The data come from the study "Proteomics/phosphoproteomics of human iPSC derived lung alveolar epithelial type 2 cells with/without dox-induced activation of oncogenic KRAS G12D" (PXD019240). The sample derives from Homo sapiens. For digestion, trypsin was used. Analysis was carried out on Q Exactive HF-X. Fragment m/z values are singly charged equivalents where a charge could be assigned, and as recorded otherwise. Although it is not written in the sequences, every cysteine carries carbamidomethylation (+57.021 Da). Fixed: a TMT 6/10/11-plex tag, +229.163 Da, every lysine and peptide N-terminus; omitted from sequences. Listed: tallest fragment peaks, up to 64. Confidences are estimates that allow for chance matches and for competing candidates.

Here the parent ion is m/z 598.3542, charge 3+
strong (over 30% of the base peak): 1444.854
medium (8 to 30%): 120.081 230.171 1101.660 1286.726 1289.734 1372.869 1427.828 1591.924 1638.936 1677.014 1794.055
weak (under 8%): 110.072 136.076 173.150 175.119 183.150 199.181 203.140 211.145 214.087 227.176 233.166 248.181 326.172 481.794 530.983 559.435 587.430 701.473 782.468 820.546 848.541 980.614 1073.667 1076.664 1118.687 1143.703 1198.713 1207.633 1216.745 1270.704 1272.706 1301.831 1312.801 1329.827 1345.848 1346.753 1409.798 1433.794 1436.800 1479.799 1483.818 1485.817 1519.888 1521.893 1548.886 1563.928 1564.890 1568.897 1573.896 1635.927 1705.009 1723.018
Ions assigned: b6-NH3 at 1101.660 | imm. F at 120.081 | tag ion at 230.171 | b4 at 848.541 | a1 at 559.435 | b7-NH3 at 1198.713 | b3 at 701.473 | b6 at 1118.687 | a4 at 820.546 | b1 at 587.430 | b5++ at 481.794 | y2 at 203.140 | b10-NH3 at 1573.896
Top candidate: KGGFNRPLDFIA (99%)
Theoretical neutral mass: 1792.0401 Da
Precursor mass error: +0.4 ppm
Share of listed intensity explained: 19%
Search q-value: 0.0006
From protein: U4/U6.U5 small nuclear ribonucleoprotein 27 kDa protein (SNRNP27, Q8WVK2)
Species: Homo sapiens